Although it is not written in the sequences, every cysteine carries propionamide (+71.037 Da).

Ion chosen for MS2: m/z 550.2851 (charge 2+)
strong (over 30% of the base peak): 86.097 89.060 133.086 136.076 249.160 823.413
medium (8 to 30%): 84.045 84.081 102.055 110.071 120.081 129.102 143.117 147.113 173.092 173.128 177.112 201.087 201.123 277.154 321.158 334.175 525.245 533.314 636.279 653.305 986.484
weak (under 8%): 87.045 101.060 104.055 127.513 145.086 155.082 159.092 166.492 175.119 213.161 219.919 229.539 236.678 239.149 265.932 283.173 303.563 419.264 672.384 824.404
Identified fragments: {"84.045": "imm(Q-NH3)", "84.081": "imm(K-NH3)", "86.097": "imm(L/I)", "120.081": "imm(F)", "129.102": "y1-H2O", "136.076": "imm(Y)", "147.113": "y1", "249.160": "a2", "277.154": "b2", "321.158": "y2", "334.175": "b3", "525.245": "y4", "636.279": "y5-NH3", "653.305": "y5", "823.413": "y7", "986.484": "y8"}
Ranked matches:
* LYGIQGFCK | very high, 99%
Monoisotopic mass: 1098.5532 Da | Explained intensity: 54% | Backbone bonds with an ion: 7 of 8 | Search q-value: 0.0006 | Protein: GrpE protein homolog 1, mitochondrial (GRPEL1, Q3SZC1) | Species: Bos taurus | Observed mass: 1098.556 Da | Order taken from the database: G6-F7

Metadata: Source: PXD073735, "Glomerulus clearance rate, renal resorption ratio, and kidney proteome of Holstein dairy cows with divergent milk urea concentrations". organism=Bos taurus. Experimental condition: strain: German Holstein; material: kidney cortex and medulla; medium: total mixed ration, 15% crude protein. Proteolysis was carried out with trypsin. The measurements were made on Q Exactive HF.